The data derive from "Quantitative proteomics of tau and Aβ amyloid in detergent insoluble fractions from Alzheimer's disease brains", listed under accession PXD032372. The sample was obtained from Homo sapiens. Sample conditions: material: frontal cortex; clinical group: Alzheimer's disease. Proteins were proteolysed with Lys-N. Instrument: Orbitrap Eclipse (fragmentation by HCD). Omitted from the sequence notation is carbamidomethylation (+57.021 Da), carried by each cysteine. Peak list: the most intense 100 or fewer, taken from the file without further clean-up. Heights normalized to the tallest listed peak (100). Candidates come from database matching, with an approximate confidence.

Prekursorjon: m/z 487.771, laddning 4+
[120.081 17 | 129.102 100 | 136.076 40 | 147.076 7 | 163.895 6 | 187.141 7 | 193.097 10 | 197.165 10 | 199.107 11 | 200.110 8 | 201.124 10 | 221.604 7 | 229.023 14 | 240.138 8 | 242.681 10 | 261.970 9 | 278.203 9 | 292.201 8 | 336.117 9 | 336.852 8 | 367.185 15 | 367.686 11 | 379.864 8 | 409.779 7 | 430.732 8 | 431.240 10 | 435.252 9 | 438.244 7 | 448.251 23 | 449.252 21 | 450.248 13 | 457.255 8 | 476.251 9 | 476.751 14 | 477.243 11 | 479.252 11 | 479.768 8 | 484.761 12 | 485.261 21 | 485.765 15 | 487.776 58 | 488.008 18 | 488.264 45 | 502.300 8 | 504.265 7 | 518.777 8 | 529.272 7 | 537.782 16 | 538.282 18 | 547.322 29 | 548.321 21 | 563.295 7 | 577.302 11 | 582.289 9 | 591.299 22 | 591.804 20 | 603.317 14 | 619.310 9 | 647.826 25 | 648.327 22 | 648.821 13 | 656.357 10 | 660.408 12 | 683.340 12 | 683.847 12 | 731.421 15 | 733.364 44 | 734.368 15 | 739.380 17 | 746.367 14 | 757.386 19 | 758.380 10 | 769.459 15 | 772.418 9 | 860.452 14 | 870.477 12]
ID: KKALAAAGYDVEKNNSRI
Probability: 0.90
Modifications: none
Chemical formula: C84H142N26O27
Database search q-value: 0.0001
Precursor neutral mass: 1947.055 Da
Stretches of unproven order: A3-A6, D10-V11, N14-I18
Fragment assignments: 129.102 b2++, 136.076 Imm-Y, 647.826 y11++, 648.327 y11++ iso1, 538.282 y9++ iso1, 537.782 y9++, 731.421 y6, 603.317 y5, 860.452 y7, 683.847 y12++ iso1, 683.340 y12++, 619.310 y10++, 336.117 GYD internal, 292.201 b6++, 430.732 y7++, 529.272 y9-NH3++